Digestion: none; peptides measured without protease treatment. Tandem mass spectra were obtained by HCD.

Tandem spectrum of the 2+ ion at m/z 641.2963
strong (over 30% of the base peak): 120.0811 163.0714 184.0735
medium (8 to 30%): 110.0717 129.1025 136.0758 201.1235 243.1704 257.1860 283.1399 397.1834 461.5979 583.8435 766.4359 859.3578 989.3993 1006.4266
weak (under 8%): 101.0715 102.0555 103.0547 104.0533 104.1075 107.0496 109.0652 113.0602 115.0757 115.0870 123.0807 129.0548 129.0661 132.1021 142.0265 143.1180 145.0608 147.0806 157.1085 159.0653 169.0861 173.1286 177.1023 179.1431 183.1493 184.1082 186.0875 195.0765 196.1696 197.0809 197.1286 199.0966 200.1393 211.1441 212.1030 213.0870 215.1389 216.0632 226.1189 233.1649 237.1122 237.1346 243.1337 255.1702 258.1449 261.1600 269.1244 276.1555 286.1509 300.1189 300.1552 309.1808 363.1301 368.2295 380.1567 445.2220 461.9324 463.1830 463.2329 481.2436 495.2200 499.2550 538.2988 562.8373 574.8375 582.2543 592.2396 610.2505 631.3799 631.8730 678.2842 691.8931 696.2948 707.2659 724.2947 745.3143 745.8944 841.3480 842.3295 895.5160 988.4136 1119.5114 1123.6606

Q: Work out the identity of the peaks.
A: 120.0811 -> imm(F), 163.0714 -> y2, 859.3578 -> b8, 136.0758 -> imm(Y), 1006.4266 -> b9, 201.1235 -> LS internal, 283.1399 -> PGQ internal, 397.1834 -> b4, 989.3993 -> b9-NH3, 842.3295 -> b8-NH3, 212.1030 -> b2, 696.2948 -> b7, 233.1649 -> FL-CO internal, 276.1555 -> y3, 841.3480 -> b8-H2O, 101.0715 -> imm(Q), 145.0608 -> y2-H2O, 495.2200 -> PGQPD internal, 173.1286 -> LS-CO internal, 258.1449 -> y3-H2O, 261.1600 -> FL internal, 380.1567 -> b4-NH3, 988.4136 -> b9-H2O, 213.0870 -> PD internal, 678.2842 -> b7-H2O, 184.1082 -> a2, 226.1189 -> QP internal, 269.1244 -> b3, 463.1830 -> PDSY internal, 610.2505 -> PDSYF internal, 582.2543 -> PGQPDS internal, 1119.5114 -> b10, 300.1189 -> PDS internal, 195.0765 -> b2-NH3, 186.0875 -> GQ internal, 592.2396 -> b6-NH3

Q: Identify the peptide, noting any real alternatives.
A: NPGQPDSYFLSG
Estimated confidence: 99%

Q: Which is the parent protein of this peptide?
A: Brevican core protein (Bcan, Q61361), residues 746 to 757.

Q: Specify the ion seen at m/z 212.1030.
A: The ion b2 gives the peak at m/z 212.1030; it corresponds to the first 2 residues (NP), charge 1+.